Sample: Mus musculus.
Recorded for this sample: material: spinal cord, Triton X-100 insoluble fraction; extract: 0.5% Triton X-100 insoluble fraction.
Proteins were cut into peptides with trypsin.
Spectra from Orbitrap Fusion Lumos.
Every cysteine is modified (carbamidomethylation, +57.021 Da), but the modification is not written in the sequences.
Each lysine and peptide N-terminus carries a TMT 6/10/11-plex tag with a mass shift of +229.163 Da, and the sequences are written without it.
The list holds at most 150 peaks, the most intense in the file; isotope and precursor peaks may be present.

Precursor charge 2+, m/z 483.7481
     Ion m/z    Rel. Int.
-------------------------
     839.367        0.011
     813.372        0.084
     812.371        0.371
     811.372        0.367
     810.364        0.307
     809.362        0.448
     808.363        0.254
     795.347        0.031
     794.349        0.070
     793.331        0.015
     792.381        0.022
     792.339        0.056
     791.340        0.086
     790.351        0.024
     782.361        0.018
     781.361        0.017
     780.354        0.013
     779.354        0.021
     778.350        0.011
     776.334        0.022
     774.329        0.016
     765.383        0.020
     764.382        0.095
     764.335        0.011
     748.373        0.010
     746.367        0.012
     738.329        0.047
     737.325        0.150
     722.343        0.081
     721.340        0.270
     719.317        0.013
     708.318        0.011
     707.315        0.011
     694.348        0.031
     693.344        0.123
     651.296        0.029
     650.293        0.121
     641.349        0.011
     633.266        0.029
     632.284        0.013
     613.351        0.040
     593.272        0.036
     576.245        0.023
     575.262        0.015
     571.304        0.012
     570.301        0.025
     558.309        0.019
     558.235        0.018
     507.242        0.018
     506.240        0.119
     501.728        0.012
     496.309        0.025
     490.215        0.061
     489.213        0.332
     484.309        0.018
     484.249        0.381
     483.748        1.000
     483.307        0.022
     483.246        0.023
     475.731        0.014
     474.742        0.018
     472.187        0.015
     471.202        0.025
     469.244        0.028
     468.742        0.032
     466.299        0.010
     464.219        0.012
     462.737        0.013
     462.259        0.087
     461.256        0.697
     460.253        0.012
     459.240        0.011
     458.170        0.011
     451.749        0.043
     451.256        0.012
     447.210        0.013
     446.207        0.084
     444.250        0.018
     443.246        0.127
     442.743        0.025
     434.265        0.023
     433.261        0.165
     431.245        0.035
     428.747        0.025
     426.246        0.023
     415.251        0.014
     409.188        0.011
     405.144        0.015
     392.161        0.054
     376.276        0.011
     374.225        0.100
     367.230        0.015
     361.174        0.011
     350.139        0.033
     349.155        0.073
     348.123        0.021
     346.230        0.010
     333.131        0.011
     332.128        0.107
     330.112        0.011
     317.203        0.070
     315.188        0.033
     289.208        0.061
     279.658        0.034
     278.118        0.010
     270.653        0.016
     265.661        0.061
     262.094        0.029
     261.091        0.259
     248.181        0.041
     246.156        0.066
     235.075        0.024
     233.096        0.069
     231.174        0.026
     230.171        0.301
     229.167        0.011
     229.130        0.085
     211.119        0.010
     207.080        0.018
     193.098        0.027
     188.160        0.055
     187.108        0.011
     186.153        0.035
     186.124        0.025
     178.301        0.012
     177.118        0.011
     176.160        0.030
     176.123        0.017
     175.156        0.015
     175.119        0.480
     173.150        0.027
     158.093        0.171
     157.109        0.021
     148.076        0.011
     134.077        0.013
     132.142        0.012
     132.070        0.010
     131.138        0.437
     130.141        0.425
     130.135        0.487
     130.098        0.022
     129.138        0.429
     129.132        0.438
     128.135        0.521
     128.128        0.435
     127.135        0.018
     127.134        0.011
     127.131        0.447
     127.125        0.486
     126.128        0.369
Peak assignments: 175.119 [y1 +R], 246.156 [y2 +A], 409.188 [y3 +M[Dioxidation]], 506.240 [y4 +P], 593.272 [y5 +S], 650.293 [y6 +G], 317.203 [b1 +S], 374.225 [b2 +G], 461.256 [b3 +S], 558.309 [b4 +P], 721.340 [b5 +M[Dioxidation]], 792.381 [b6 +A], 157.109 [y1-H2O], 158.093 [y1-NH3], 229.130 [y2-NH3], 392.161 [y3-NH3], 489.213 [y4-NH3], 575.262 [y5-H2O], 576.245 [y5-NH3], 632.284 [y6-H2O], 633.266 [y6-NH3], 443.246 [b3-H2O], 289.208 [a1], 346.230 [a2], 433.261 [a3], 693.344 [a5], 764.382 [a6], 474.742 [precursor-H2O^2], 483.748 [precursor^2], 207.080 [internal-M[Dioxidation]A-CO], 233.096 [internal-PM[Dioxidation]-CO], 235.075 [internal-M[Dioxidation]A], 261.091 [internal-PM[Dioxidation]], 330.112 [internal-SPM[Dioxidation]-H2O], 332.128 [internal-PM[Dioxidation]A], 348.123 [internal-SPM[Dioxidation]], 405.144 [internal-GSPM[Dioxidation]], 230.171 [whole tag], 126.128 [tag reporter], 127.125 [tag reporter], 127.131 [tag reporter], 127.134 [tag reporter], 127.135 [tag reporter], 128.128 [tag reporter], 128.135 [tag reporter], 129.132 [tag reporter], 129.138 [tag reporter], 130.135 [tag reporter], 130.141 [tag reporter], 131.138 [tag reporter], 132.142 [tag reporter 13C], 176.123 [y1 13C], 231.174 [whole tag 13C], 262.094 [internal-PM[Dioxidation] 13C], 333.131 [internal-PM[Dioxidation]A 13C], 434.265 [a3 13C], 444.250 [b3-H2O 13C], 462.259 [b3 13C], 484.249 [precursor^2 13C], 490.215 [y4-NH3 13C], 507.242 [y4 13C], 651.296 [y6 13C], 694.348 [a5 13C], 722.343 [b5 13C], 765.383 [a6 13C]
Call: SGSPM[Dioxidation]AR
P(correct): 90%
PTMs: dioxidation on M5 | Calculated monoisotopic mass: 965.4803 Da | Matched intensity: 73% | Precursor neutral mass: 965.482 Da